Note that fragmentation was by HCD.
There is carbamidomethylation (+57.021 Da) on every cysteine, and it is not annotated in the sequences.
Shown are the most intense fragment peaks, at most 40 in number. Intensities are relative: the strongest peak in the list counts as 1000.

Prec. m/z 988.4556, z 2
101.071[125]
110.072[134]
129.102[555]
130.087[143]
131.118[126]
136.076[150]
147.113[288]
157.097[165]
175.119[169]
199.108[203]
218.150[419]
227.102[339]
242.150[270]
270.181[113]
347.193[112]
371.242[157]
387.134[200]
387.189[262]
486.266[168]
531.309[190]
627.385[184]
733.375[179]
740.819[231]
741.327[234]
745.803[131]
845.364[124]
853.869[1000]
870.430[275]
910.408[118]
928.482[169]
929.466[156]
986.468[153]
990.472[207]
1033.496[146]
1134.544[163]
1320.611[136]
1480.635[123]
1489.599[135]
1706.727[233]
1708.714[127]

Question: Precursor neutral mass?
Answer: M = (m/z − 1.00728) × 2 = 1974.897 Da.

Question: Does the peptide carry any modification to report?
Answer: Modifications to report: none.

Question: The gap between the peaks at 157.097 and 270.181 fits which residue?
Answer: Gap 113.084: leucine or isoleucine (L/I), residue mass 113.084.

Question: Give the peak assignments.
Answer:
- y1 +K, 147.113
- y2 +A, 218.150
- y3 +E, 347.193
- y5 +LA, 531.309
- y7 +SD, 733.375
- y8 +H, 870.430
- y9 +Y, 1033.496
- y10 +T, 1134.544
- y12 +GE, 1320.611
- y13 +C, 1480.635
- y13^2+, 740.819
- y15 +PE, 1706.727
- y15^2+, 853.869
- y16^2+ +I, 910.408
- b2 +GV, 157.097
- b3 +I, 270.181
- y1-NH3, 130.087
- y15-NH3^2+, 845.364
- a2, 129.102
- int(PE-CO), 199.108
- int(PE), 227.102
- int(PEC), 387.134
- int(SDLA), 387.189
- imm(H), 110.072
- imm(Y), 136.076
- y13^2+ isotope, 741.327

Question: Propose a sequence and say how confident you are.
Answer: GVIPECGETYHSDLAEAK
Probability: 99%